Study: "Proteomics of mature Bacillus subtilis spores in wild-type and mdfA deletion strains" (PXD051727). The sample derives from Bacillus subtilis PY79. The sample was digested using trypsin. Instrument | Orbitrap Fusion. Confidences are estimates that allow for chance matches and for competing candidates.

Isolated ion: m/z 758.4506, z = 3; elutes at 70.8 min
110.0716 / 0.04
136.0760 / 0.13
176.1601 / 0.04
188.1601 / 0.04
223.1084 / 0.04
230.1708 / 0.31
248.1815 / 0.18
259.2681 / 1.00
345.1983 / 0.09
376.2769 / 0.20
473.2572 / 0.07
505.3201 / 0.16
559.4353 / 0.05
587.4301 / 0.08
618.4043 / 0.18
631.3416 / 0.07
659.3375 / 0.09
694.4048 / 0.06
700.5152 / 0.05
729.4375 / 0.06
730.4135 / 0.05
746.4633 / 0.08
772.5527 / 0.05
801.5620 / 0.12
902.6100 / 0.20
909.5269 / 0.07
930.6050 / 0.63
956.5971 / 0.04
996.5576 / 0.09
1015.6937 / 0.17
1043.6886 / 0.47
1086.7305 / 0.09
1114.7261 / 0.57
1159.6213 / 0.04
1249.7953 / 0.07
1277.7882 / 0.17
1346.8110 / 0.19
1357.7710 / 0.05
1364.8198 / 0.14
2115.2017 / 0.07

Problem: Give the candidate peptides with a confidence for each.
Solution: [TMT6plex]-K[TMT6plex]LTELAYSYQLEK[TMT6plex]
Estimated confidence: 0.99

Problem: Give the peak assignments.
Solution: 136.0760 [Imm-Y], 230.1708 [whole tag], 376.2769 [y1], 505.3201 [y2], 559.4353 [a1], 587.4301 [b1], 618.4043 [y3], 700.5152 [b2], 729.4375 [y4-NH3], 746.4633 [y4], 801.5620 [b3], 902.6100 [a4], 909.5269 [y5], 930.6050 [b4], 996.5576 [y6], 1015.6937 [a5], 1043.6886 [b5], 1086.7305 [a6], 1114.7261 [b6], 1159.6213 [y7], 1249.7953 [a7], 1277.7882 [b7], 1346.8110 [b8-H2O], 1364.8198 [b8]